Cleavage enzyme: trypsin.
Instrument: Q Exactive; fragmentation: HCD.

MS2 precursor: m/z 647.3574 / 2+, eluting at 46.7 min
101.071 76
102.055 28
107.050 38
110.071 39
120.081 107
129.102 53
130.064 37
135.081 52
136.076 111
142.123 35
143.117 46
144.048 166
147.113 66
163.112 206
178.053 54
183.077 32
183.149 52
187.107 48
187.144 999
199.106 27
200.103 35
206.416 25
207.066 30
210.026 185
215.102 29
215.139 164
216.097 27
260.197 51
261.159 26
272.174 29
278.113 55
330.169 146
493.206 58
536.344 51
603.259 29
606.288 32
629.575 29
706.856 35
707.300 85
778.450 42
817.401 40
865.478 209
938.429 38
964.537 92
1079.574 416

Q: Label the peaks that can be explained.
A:
y1 147.113
y2 260.197
y4 536.344
y6 778.450
y7 865.478
y8 964.537
y9 1079.574
b2 215.139
b3 330.169
y1-18 129.102
a2 187.144
VS internal 187.107
DV internal 215.102
SQ internal 216.097
NY internal 278.113
SQNY internal 493.206
immonium Q 101.071
immonium Y 136.076

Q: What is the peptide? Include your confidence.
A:
1. TIDVSQNYLLK [0.99]

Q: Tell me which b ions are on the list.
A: b2 and b3.

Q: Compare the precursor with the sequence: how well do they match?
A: Calculated m/z: 647.3561; error: +2.0 ppm.